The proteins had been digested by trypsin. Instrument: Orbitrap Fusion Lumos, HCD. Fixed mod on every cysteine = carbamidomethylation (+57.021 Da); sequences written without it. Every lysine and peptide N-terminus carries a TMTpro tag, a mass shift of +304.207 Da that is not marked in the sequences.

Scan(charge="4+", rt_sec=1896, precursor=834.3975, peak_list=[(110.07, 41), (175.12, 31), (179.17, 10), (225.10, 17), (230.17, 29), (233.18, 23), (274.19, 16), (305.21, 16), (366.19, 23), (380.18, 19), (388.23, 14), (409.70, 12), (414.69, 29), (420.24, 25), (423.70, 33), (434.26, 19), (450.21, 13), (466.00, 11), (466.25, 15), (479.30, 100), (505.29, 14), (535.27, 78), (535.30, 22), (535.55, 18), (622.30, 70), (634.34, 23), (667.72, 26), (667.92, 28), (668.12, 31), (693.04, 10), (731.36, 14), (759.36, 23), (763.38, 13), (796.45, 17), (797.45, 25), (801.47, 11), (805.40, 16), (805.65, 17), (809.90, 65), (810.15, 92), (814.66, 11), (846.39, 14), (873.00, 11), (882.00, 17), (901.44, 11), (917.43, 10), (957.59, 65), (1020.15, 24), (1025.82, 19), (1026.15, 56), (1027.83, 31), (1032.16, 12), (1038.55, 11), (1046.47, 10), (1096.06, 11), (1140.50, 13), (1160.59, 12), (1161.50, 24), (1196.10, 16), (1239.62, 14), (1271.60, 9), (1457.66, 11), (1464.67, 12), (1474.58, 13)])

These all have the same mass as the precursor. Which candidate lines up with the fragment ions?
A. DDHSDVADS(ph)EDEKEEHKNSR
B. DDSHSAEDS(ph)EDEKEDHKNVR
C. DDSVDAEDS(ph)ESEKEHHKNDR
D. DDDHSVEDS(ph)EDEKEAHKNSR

It's B: DDSHSAEDS(ph)EDEKEDHKNVR.

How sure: 99%
Fragment assignments: {"110.07": "immonium H", "175.12": "y1", "225.10": "internal SH", "274.19": "y2", "305.21": "cleaved tag", "380.18": "b4^2+", "388.23": "y3", "414.69": "b5-H2O^2+", "420.24": "b1", "423.70": "b5^2+", "450.21": "b6-H2O^2+", "479.30": "y5^2+", "535.27": "b2", "622.30": "b3", "731.36": "a4", "759.36": "b4", "809.90": "precursor-H3PO4^4+", "810.15": "precursor-H3PO4^4+ iso1", "846.39": "b5", "873.00": "y9-H2O^2+", "882.00": "y9^2+", "917.43": "b6", "957.59": "y5", "1038.55": "y12-H3PO4^2+", "1046.47": "b7", "1096.06": "y13-H3PO4^2+", "1140.50": "b15-H3PO4^2+", "1160.59": "y14-H3PO4^2+", "1161.50": "b8", "1196.10": "y15-H3PO4^2+", "1239.62": "y16-H3PO4^2+", "1474.58": "b11-H3PO4"}